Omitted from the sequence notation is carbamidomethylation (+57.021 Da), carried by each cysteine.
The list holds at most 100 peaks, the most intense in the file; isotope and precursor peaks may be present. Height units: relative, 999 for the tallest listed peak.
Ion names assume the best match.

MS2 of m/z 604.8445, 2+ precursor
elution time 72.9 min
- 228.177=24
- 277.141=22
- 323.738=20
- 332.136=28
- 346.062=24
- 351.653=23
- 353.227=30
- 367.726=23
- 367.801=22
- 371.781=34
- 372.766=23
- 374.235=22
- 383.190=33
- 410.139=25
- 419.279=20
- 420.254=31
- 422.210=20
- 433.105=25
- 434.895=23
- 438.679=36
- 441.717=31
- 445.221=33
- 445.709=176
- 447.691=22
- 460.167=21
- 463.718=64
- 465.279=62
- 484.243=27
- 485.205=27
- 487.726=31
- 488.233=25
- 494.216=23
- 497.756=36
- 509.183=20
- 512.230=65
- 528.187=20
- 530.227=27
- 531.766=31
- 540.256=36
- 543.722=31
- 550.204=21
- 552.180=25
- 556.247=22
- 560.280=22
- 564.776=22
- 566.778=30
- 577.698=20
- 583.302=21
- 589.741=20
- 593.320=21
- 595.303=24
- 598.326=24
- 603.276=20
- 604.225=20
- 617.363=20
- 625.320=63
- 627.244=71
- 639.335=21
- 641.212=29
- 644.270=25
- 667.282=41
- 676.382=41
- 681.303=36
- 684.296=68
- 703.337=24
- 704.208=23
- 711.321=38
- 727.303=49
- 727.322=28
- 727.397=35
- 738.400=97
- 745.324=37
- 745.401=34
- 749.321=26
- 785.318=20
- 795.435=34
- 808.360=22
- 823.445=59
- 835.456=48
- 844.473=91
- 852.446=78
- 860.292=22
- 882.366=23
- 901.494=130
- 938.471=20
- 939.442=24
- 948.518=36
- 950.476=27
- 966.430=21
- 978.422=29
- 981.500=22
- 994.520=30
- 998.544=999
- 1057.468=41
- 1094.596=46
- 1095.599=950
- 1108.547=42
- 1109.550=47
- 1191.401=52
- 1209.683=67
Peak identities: y3 (374.235), int PGVE (383.190), int PGVEE (512.230), b6 (593.320), y6-H2O (727.397), y6 (745.401), b8 (835.456), y7 (844.473), y8 (901.494), b9 (948.518), y9-NH3 (981.500), y9 (998.544), y10 (1095.599)
Possible identities:
1. LPPGVEELLNK - 0.99
Modifications: none
Theoretical neutral mass: 1207.6812 Da
Cleavages seen: 8 of 10
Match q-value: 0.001
Source protein: Major vault protein (MVP, Q3SYU9)
Species: Bos taurus
Precursor neutral mass: 1207.674 Da
Order taken from the database: E7-L8, N10-K11

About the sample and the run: The sample derives from Bos taurus. The study compares the proteome of bovine embryos developed in vivo (recovered from superovulated, inseminated donors) with embryos produced in vitro, to assess the maternal contribution to early development. Pools of 4 grade-1 embryos at five stages (4-6 cell, 8-12 cell, morula, compact morula, blastocyst) were analysed by label-free quantitative nanoLC-MS/MS, with 3-4 pools per origin and stage. Conditions of this sample: material: pool of 4 embryos; time: 4-6 cell stage. Digestion was done with trypsin. Measurements were performed with timsTOF as the instrument.